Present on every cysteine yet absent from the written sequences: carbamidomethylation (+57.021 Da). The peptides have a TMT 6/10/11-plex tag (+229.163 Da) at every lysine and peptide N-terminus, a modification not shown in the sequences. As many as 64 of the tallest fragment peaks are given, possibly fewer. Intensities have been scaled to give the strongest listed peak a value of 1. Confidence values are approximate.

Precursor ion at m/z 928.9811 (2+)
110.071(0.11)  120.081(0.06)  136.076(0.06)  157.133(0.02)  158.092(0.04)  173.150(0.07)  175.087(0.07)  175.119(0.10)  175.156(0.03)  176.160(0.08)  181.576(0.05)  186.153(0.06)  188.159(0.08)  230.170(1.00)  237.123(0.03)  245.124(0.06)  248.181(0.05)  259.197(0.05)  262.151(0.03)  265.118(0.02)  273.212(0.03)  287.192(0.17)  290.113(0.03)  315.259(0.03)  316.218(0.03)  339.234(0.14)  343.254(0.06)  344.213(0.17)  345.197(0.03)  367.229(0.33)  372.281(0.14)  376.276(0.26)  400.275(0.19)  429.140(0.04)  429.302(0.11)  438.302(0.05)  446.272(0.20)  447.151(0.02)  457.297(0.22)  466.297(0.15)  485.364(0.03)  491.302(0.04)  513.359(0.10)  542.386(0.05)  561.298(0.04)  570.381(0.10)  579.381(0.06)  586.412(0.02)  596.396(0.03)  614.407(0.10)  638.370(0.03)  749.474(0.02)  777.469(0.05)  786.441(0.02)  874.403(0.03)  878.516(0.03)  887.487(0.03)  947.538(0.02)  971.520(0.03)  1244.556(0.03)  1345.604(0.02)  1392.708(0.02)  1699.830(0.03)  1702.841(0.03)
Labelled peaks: 175.119 y1, 262.151 y2, 446.272 y4, 561.298 y5, 287.192 b1, 400.275 b2, 513.359 b3, 614.407 b4, 777.469 b5, 878.516 b6, 158.092 y1-NH3, 245.124 y2-NH3, 874.403 y7-H2O, 596.396 b4-H2O, 947.538 b7-H2O, 259.197 a1, 372.281 a2, 485.364 a3, 586.412 a4, 749.474 a5, 429.140 int(W[Oxidation]ED-H2O), 447.151 int(W[Oxidation]ED), 136.076 Y immonium, 230.170 whole tag
Possible sequences:
1. GLLTYTSW[Oxidation]EDALSR [0.75]
Precursor neutral mass: 1855.948 Da

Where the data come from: The specimen is from Mus musculus. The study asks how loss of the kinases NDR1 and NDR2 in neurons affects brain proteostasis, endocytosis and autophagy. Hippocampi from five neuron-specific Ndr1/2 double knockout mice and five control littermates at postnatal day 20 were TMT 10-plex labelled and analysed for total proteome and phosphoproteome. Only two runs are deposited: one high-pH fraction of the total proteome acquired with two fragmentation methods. Conditions of this sample: strain: C57BL/6J background; material: hippocampus; time: postnatal day 20; extract: total proteome (phospho-enrichment flow-through), high-pH reversed-phase fraction; tmt mix: 5 control and 5 Ndr1/2 double knockout hippocampi; fraction: high-pH fraction 4. Protease used: trypsin. Mass spectrometer Orbitrap Eclipse, fragmentation HCD.